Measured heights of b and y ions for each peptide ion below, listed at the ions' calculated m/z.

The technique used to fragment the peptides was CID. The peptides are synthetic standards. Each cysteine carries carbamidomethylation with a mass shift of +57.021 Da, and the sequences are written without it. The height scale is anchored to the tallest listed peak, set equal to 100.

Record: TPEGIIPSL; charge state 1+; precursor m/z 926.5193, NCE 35
- 316.187   4% (y3)
- 328.150   1% (b3)
- 385.172   5% (b4)
- 429.271   6% (y4)
- 498.256   25% (b5)
- 542.355   1% (y5)
- 599.376   1% (y6)
- 611.340   100% (b6)
- 708.393   2% (b7)
- 728.419   1% (y7)
- 795.425   5% (b8)
- 825.472   1% (y8)

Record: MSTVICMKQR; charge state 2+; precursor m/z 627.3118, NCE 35
- 175.119   1% (y1)
- 219.080   2% (b2)
- 303.178   19% (y2)
- 320.127   5% (b3)
- 361.675   5% (y5^2)
- 418.217   13% (y6^2)
- 419.196   9% (b4)
- 431.272   14% (y3)
- 467.752   19% (y7^2)
- 476.227   1% (b8^2)
- 518.276   58% (y8^2)
- 532.280   6% (b5)
- 540.256   5% (b9^2)
- 562.313   65% (y4)
- 692.311   3% (b6)
- 722.344   92% (y5)
- 823.351   3% (b7)
- 835.428   100% (y6)
- 934.496   19% (y7)
- 951.446   4% (b8)
- 1035.544   11% (y8)
- 1079.505   8% (b9)
- 1122.576   5% (y9)

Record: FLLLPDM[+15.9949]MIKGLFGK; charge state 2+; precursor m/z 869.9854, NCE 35
- 261.160   8% (b2)
- 351.203   4% (y3)
- 374.244   26% (b3)
- 381.747   1% (y7^2)
- 447.267   1% (y8^2)
- 464.287   1% (y4)
- 487.328   10% (b4)
- 520.785   3% (y9^2)
- 521.308   6% (y5)
- 578.299   2% (y10^2)
- 584.381   1% (b5)
- 609.835   2% (b10^2)
- 626.825   37% (y11^2)
- 638.346   2% (b11^2)
- 649.403   5% (y6)
- 683.367   28% (y12^2)
- 694.888   2% (b12^2)
- 699.408   4% (b6)
- 739.909   27% (y13^2)
- 762.487   5% (y7)
- 796.933   9% (b14^2)
- 846.443   4% (b7)
- 893.528   1% (y8)
- 977.483   3% (b8)
- 1040.563   10% (y9)
- 1090.568   6% (b9)
- 1155.590   3% (y10)
- 1218.662   3% (b10)
- 1252.643   100% (y11)
- 1275.684   2% (b11)
- 1365.727   8% (y12)
- 1388.768   5% (b12)
- 1478.811   3% (y13)
- 1535.836   4% (b13)
- 1591.895   1% (y14)
- 1592.858   3% (b14)

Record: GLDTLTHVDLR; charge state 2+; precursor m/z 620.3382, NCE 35
- 175.119   1% (y1)
- 288.203   100% (y2)
- 369.693   4% (b7^2)
- 387.187   8% (b4)
- 403.230   8% (y3)
- 419.227   1% (b8^2)
- 476.740   1% (b9^2)
- 477.772   5% (y8^2)
- 500.271   5% (b5)
- 502.298   10% (y4)
- 533.282   1% (b10^2)
- 601.319   3% (b6)
- 639.357   24% (y5)
- 738.378   7% (b7)
- 740.405   47% (y6)
- 837.446   10% (b8)
- 853.489   11% (y7)
- 952.473   93% (b9)
- 954.537   25% (y8)
- 1065.557   3% (b10)
- 1069.564   4% (y9)
- 1182.648   1% (y10)

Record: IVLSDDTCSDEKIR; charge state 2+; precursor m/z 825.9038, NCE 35
- 288.203   3% (y2)
- 326.244   2% (b3)
- 413.276   2% (b4)
- 416.298   8% (y3)
- 454.219   1% (y7^2)
- 504.743   4% (y8^2)
- 528.303   3% (b5)
- 545.341   19% (y4)
- 562.256   8% (y9^2)
- 619.770   7% (y10^2)
- 643.330   4% (b6)
- 660.367   4% (y5)
- 663.286   32% (y11^2)
- 682.306   1% (b12^2)
- 719.828   100% (y12^2)
- 738.848   1% (b13^2)
- 744.377   2% (b7)
- 747.400   13% (y6)
- 769.362   13% (y13^2)
- 904.408   1% (b8)
- 907.430   14% (y7)
- 991.440   1% (b9)
- 1008.478   31% (y8)
- 1106.467   8% (b10)
- 1123.505   22% (y9)
- 1235.510   2% (b11)
- 1238.532   15% (y10)
- 1325.564   24% (y11)
- 1363.605   2% (b12)
- 1438.648   17% (y12)
- 1476.689   5% (b13)
- 1537.716   1% (y13)

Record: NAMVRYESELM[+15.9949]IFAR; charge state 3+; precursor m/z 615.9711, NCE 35
- 175.119   1% (y1)
- 186.087   3% (b2)
- 197.116   1% (y3^2)
- 246.156   7% (y2)
- 253.658   1% (y4^2)
- 317.128   7% (b3)
- 327.176   5% (y5^2)
- 368.184   1% (b6^2)
- 383.718   9% (y6^2)
- 393.224   21% (y3)
- 416.196   3% (b4)
- 432.705   2% (b7^2)
- 448.239   2% (y7^2)
- 476.221   3% (b8^2)
- 491.755   4% (y8^2)
- 506.309   25% (y4)
- 540.743   9% (b9^2)
- 556.276   2% (y9^2)
- 572.297   6% (b5)
- 597.285   32% (b10^2)
- 637.808   2% (y10^2)
- 653.344   27% (y5)
- 670.802   18% (b11^2)
- 715.858   19% (y11^2)
- 727.344   18% (b12^2)
- 735.361   2% (b6)
- 765.393   55% (y12^2)
- 766.428   19% (y6)
- 800.879   21% (b13^2)
- 830.913   100% (y13^2)
- 836.397   14% (b14^2)
- 864.403   6% (b7)
- 866.431   6% (y14^2)
- 895.471   3% (y7)
- 951.435   2% (b8)
- 982.503   5% (y8)
- 1080.478   7% (b9)
- 1111.545   1% (y9)
- 1193.562   2% (b10)
- 1274.609   1% (y10)
- 1340.597   1% (b11)

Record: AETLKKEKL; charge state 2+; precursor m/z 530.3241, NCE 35
- 201.087   6% (b2)
- 259.171   1% (y4^2)
- 260.197   5% (y2)
- 272.160   1% (b5^2)
- 302.135   5% (b3)
- 323.218   1% (y5^2)
- 379.760   1% (y6^2)
- 389.239   2% (y3)
- 400.729   1% (b7^2)
- 415.219   2% (b4)
- 430.284   36% (y7^2)
- 464.777   100% (b8^2)
- 494.806   4% (y8^2)
- 517.334   9% (y4)
- 543.314   1% (b5)
- 645.429   9% (y5)
- 671.409   3% (b6)
- 758.513   5% (y6)
- 800.451   7% (b7)
- 859.561   8% (y7)
- 928.546   1% (b8)